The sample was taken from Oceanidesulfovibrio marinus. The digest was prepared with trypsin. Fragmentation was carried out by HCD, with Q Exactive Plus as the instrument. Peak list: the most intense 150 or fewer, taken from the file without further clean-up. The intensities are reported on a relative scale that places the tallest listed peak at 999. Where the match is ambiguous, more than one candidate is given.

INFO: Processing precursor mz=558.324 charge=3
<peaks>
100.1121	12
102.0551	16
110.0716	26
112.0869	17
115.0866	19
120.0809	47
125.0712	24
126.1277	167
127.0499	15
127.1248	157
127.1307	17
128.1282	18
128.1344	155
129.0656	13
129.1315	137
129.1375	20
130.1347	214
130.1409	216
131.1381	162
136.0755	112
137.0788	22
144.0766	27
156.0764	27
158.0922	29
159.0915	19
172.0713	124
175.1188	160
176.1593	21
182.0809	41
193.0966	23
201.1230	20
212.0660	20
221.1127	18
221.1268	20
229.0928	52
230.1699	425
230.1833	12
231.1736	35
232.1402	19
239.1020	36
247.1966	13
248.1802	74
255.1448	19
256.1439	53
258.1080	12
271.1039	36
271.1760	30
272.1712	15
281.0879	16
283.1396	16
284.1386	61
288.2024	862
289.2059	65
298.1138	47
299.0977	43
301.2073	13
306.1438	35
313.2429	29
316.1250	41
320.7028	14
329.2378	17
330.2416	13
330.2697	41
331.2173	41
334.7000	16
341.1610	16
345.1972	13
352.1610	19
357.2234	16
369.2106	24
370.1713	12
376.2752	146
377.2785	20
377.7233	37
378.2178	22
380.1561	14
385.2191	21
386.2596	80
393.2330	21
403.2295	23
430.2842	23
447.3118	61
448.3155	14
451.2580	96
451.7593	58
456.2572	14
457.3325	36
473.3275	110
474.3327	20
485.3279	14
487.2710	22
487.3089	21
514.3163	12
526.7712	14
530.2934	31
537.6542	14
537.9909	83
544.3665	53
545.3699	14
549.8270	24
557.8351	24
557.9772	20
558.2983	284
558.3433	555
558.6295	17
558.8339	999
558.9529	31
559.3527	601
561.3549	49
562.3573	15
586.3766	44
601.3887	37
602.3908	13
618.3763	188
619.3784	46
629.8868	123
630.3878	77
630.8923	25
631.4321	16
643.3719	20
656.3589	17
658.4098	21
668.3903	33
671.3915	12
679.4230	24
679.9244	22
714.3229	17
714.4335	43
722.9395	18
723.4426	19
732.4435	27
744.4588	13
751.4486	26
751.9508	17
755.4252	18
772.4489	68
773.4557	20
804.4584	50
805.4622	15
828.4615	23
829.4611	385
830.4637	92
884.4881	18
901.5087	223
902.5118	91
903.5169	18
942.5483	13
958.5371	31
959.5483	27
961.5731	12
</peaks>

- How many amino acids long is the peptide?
  It contains 12 residues.

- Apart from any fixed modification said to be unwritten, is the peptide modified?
  Yes, the peptide has a TMT 6/10/11-plex tag on K6 and a TMT 6/10/11-plex tag on K12.

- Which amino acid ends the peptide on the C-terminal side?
  Lysine [K].

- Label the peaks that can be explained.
  y_1 +K(tmt) (376.2752), y_2 +A (447.3118), y_3 +N (561.3549), y_4 +G (618.3763), y_5 +W (804.4584), y_6 +P (901.5087), y_6 2+ (451.2580), y_7 2+ +K(tmt) (629.8868), y_8 2+ +V (679.4230), y_9 2+ +S (722.9395), y_10 2+ +G (751.4486), b_2 +NG (172.0713), b_3 +G (229.0928), b_4 +S (316.1250), b_6 +VK(tmt) (772.4489), y_2-NH3 (430.2842), y_6-NH3 (884.4881), b_3-NH3 (212.0660), b_4-H2O (298.1138), b_4-NH3 (299.0977), b_6-NH3 (755.4252), b_6-H2O 2+ (377.7233), b_6-NH3 2+ (378.2178), a_2 (144.0766), a_6 (744.4588), internal-PWG (341.1610), internal-SVK(tmt) (544.3665), internal-GSVK(tmt) (601.3887), imm. W (159.0915), intact tag (230.1699), reporter (126.1277), reporter (127.1248), reporter (127.1307), reporter (128.1282), reporter (128.1344), reporter (129.1315), reporter (129.1375), reporter (130.1347), reporter (130.1409), reporter (131.1381), intact tag 13C (231.1736), y_1 13C (377.2785), y_2 13C (448.3155), y_6 2+ 13C (451.7593), internal-SVK(tmt) 13C (545.3699), y_3 13C (562.3573), internal-GSVK(tmt) 13C (602.3908), y_4 13C (619.3784), y_7 2+ 13C (630.3878), y_7 2+ 13C2 (630.8923), y_8 2+ 13C (679.9244), y_9 2+ 13C (723.4426), y_10 2+ 13C (751.9508), b_6 13C (773.4557), y_5 13C (805.4622), y_6 13C (902.5118), y_6 13C2 (903.5169)

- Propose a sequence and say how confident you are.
  NGGSVK(tmt)PWGNAK(tmt), 99%